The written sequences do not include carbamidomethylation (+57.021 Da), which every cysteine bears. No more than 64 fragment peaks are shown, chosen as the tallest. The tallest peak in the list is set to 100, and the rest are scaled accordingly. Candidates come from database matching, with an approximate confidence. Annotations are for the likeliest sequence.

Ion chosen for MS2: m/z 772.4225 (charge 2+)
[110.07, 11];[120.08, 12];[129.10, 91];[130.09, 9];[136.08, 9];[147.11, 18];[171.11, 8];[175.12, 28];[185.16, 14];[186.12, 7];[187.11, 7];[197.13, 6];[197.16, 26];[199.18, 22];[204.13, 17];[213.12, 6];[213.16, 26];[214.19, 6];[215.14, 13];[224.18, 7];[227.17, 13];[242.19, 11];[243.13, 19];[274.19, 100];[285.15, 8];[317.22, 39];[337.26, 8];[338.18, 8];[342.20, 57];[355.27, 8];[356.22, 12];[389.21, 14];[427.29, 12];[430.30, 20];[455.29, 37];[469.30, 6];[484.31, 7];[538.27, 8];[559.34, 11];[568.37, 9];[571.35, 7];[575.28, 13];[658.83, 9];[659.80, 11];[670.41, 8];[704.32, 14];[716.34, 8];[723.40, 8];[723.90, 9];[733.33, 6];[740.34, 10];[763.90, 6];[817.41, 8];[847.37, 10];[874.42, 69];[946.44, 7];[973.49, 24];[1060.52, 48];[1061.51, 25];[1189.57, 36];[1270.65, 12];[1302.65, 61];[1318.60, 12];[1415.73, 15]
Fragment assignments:
175.12	y1
274.19	y2
389.21	y3
575.28	y5
704.32	y6
817.41	y7
874.42	y8
973.49	y9
1060.52	y10
1189.57	y11
1302.65	y12
1415.73	y13
242.19	b2
355.27	b3
484.31	b4
571.35	b5
670.41	b6
1270.65	b12
224.18	b2-H2O
337.26	b3-H2O
214.19	a2
763.90	p-NH3²⁺
171.11	int GI
187.11	int SV
199.18	int IL-CO
215.14	int LE-CO
227.17	int IL
243.13	int LE
356.22	int ILE
First choice: KILESVGIEADDVR
P(correct): 0.99
Runners-up: none
PTMs: none
Chemical formula: C66H114N18O24
Monoisotopic mass: 1542.8253 Da
Matched intensity: 51%
Backbone bonds with an ion: 12 of 13
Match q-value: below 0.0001
Source protein: Large ribosomal subunit protein P2 (rplp2b, A7E2K4)
Protein positions: 25-38
Protein's organism: Danio rerio
Order not fixed by the main ion series: A10-D11

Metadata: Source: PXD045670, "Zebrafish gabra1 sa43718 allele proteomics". Organism of origin: Danio rerio. Recorded for this sample: material: whole brain homogenate. Digestion: trypsin. Which instrument? Q Exactive.